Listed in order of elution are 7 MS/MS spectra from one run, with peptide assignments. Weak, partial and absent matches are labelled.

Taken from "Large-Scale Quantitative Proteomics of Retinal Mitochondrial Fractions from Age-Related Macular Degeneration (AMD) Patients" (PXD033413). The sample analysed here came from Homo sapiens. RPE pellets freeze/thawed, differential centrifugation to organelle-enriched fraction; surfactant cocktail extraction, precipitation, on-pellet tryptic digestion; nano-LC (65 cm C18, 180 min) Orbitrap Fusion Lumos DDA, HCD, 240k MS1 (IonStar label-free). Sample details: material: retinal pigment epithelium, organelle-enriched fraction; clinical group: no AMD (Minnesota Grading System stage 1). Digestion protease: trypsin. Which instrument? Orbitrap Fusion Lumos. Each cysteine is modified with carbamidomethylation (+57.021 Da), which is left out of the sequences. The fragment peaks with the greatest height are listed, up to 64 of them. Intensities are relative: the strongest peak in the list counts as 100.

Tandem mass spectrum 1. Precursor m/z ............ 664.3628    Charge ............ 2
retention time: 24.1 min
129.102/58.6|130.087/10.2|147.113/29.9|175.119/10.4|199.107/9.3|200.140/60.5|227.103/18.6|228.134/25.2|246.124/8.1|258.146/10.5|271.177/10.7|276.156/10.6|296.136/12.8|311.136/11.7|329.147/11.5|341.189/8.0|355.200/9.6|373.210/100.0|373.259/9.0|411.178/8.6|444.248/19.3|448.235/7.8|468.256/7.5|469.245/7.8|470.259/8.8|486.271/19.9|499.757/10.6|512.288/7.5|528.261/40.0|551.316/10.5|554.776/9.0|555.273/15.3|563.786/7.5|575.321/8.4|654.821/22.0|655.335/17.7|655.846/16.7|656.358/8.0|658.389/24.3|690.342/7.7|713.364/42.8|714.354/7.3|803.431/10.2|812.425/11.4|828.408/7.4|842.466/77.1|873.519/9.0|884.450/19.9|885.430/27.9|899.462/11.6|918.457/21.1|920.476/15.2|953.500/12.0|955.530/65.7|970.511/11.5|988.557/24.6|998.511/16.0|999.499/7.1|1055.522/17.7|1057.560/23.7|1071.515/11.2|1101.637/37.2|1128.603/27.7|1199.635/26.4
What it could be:
1) KAASQPTSLAPEK [99%]
Matched intensity: 51% | Bond coverage: 9 of 12 | Protein: Membrane-bound acylglycerophosphatidylinositol O-acyltransferase MBOAT7 (MBOAT7, Q96N66) | Neutral mass: 1326.711 Da
Peak labels: 147.113 y1; 276.156 y2; 373.210 y3; 444.248 y4; 842.466 y8; 970.511 y9; 1057.560 y10; 1128.603 y11; 1199.635 y12; 200.140 b2; 271.177 b3; 486.271 b5; 955.530 b10; 129.102 y1-H2O; 130.087 y1-NH3; 258.146 y2-H2O; 355.200 y3-H2O; 953.500 y9-NH3; 468.256 b5-H2O; 469.245 b5-NH3; 655.846 precursor-NH3++; 199.107 int. PT; 227.103 int. PE
Probable co-eluting peptide: SWHDIDKDNAK (2+), giving 411.178 b3; 575.321 y5; 690.342 y6; 803.431 y7; 918.457 y8; 1055.522 y9

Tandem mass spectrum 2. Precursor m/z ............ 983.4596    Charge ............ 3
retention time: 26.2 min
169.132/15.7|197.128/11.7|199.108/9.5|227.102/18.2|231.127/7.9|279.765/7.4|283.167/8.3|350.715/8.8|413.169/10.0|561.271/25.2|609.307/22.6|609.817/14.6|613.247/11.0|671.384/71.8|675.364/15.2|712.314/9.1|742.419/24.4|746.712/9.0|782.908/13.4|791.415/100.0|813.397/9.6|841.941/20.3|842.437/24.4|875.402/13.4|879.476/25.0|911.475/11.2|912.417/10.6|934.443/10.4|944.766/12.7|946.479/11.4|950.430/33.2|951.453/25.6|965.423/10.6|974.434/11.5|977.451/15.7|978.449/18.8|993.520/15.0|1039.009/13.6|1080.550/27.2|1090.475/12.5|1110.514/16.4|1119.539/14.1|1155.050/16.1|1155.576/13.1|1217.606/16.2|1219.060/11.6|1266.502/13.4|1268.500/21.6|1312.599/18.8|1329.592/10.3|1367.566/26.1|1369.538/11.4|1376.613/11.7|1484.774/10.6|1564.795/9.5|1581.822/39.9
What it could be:
1) VPEGEEACGEAHTPPAVHSNHAPVTQAR [90%]
Matched intensity: 64% | Bond coverage: 14 of 27 | Protein: Vasorin (VASN, Q6EMK4) | Neutral mass: 2947.357 Da
Peak labels: 671.384 y6; 742.419 y7; 879.476 y8; 993.520 y9; 1080.550 y10; 1217.606 y11; 609.307 y11++; 1484.774 y14; 1581.822 y15; 791.415 y15++; 841.941 y16++; 1039.009 y20++; 1219.060 y23++; 1376.613 y26++; 950.430 y27+++; 197.128 b2; 712.314 b7; 1266.502 b12; 1367.566 b13; 1564.795 y15-NH3; 782.908 y15-NH3++; 1110.514 y21-NH3++; 169.132 a2; 977.451 precursor-H2O+++; 199.108 int. TP; 227.102 int. PE; 413.169 int. PEGE; 613.247 int. PEGEEA; 842.437 y16++ isotope

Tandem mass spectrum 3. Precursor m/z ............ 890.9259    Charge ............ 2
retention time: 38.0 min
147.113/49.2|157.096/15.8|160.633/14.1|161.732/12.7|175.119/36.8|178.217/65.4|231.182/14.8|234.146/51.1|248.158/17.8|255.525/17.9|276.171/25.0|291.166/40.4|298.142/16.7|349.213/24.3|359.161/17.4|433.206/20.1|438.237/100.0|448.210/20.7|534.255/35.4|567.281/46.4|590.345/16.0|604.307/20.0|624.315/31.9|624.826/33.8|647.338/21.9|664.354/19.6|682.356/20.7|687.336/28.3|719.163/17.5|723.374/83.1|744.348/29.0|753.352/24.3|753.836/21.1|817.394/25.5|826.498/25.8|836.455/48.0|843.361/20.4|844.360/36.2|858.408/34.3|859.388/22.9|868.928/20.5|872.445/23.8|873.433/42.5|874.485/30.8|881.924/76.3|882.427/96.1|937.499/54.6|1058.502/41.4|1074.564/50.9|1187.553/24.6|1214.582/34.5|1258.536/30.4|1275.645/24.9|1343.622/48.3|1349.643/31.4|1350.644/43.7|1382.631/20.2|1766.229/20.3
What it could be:
1) FKDDSNHTIGVEFGSK [99%]
Matched intensity: 52% | Bond coverage: 12 of 15 | Protein: Ras-related protein Rab-4A (RAB4A, P20338) | Neutral mass: 1779.837 Da
Peak labels: 147.113 y1; 234.146 y2; 291.166 y3; 438.237 y4; 567.281 y5; 723.374 y7; 836.455 y8; 937.499 y9; 1074.564 y10; 1275.645 y12; 753.352 y14++; 817.394 y15++; 276.171 b2; 844.360 b7; 1058.502 b9; 1214.582 b11; 1343.622 b12; 744.348 y14-H2O++; 881.924 precursor-H2O++; 882.427 precursor-NH3++; 157.096 int. GV

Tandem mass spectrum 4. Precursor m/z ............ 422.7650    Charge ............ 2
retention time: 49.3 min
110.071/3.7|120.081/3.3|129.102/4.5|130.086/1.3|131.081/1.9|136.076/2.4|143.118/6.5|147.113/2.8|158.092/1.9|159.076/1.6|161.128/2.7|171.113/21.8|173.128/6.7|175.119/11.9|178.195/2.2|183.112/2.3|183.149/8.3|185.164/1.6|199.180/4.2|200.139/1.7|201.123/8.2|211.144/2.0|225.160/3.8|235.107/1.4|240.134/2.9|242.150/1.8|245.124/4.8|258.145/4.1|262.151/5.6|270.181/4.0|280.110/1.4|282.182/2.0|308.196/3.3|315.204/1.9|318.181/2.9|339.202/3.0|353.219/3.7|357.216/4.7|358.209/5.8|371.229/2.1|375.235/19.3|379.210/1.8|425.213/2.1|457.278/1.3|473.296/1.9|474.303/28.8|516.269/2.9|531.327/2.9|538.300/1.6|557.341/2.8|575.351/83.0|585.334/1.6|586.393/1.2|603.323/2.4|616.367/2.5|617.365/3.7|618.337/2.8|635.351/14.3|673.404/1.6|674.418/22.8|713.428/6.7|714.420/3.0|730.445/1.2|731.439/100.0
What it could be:
1) IGVTVLSR [85%]
2) LGVTVLSR [15%]
The I/L forms fit the peaks equally well.
Matched intensity: 77% | Bond coverage: 7 of 7 | Neutral mass: 843.515 Da
Peak labels (top candidate): 175.119 y1; 262.151 y2; 375.235 y3; 474.303 y4; 575.351 y5; 674.418 y6; 731.439 y7; 171.113 b2; 270.181 b3; 371.229 b4; 158.092 y1-NH3; 245.124 y2-NH3; 358.209 y3-NH3; 457.278 y4-NH3; 557.341 y5-H2O; 713.428 y7-H2O; 714.420 y7-NH3; 357.216 y7-H2O++; 353.219 b4-H2O; 143.118 a2; 173.128 int. VT-CO; 183.112 int. VT-H2O; 201.123 int. VT; 240.134 int. GVT-H2O; 258.145 int. GVT

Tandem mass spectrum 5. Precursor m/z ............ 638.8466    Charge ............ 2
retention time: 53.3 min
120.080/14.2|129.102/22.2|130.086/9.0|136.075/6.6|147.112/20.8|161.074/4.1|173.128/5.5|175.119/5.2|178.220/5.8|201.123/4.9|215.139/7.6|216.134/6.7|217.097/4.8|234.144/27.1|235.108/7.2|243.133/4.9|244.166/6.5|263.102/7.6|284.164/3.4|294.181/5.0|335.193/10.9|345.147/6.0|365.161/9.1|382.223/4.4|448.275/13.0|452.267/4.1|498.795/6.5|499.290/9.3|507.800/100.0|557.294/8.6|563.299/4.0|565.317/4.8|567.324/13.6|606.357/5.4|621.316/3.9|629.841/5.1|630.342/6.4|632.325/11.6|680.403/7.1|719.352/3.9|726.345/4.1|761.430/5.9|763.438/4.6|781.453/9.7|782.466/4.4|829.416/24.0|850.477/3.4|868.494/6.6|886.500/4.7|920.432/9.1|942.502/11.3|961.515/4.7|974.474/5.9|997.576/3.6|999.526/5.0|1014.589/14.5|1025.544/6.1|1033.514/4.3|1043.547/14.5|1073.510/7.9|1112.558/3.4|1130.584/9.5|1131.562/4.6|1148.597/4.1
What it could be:
1) FDPVRVDITSK [99%]
Matched intensity: 65% | Bond coverage: 7 of 10 | Protein: Endoplasmic reticulum membrane protein complex subunit 7 (EMC7, Q9NPA0) | Neutral mass: 1275.679 Da
Peak labels: 147.112 y1; 234.144 y2; 335.193 y3; 448.275 y4; 563.299 y5; 1014.589 y9; 507.800 y9++; 565.317 y10++; 263.102 b2; 829.416 b7; 942.502 b8; 1043.547 b9; 1130.584 b10; 129.102 y1-H2O; 130.086 y1-NH3; 216.134 y2-H2O; 498.795 y9-H2O++; 499.290 y9-NH3++; 1025.544 b9-H2O; 235.108 a2; 629.841 precursor-H2O++; 215.139 int. IT; 567.324 int. PVRVD; 680.403 int. PVRVDI; 120.080 F immonium; 630.342 precursor-H2O++ isotope

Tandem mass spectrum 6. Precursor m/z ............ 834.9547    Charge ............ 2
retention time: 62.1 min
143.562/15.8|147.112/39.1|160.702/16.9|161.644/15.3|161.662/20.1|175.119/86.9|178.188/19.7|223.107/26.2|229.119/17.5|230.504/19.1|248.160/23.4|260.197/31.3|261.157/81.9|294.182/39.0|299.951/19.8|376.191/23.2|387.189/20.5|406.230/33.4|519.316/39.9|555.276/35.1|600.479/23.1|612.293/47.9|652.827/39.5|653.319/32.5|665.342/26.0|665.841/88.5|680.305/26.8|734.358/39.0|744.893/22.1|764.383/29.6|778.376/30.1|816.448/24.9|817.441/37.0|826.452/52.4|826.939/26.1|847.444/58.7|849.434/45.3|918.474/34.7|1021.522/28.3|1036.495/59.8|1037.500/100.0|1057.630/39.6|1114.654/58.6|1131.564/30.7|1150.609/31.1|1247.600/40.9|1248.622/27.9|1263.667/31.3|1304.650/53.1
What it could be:
1) VGFNHGPLTAGVIGTTK [90%]
Matched intensity: 24% | Bond coverage: 6 of 16 | Protein: Adenylate cyclase type 9 (ADCY9, O60503) | Neutral mass: 1667.895 Da
Peak labels: 147.112 y1; 248.160 y2; 406.230 y4; 519.316 y5; 1057.630 y11; 1114.654 y12; 555.276 b5; 612.293 b6; 1150.609 b12; 1263.667 b13; 826.452 precursor-NH3++

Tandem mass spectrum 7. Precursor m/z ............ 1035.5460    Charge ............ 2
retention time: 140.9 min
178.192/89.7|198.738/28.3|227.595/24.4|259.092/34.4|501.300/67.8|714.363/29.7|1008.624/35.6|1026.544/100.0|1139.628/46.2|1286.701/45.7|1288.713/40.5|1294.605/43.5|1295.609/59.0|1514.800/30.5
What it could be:
1) AEGLWNLFLPLEADPEKK [60%]
Neutral mass: 2069.077 Da
Peak labels: 501.300 y4; 1026.544 y9; 1139.628 y10; 1286.701 y11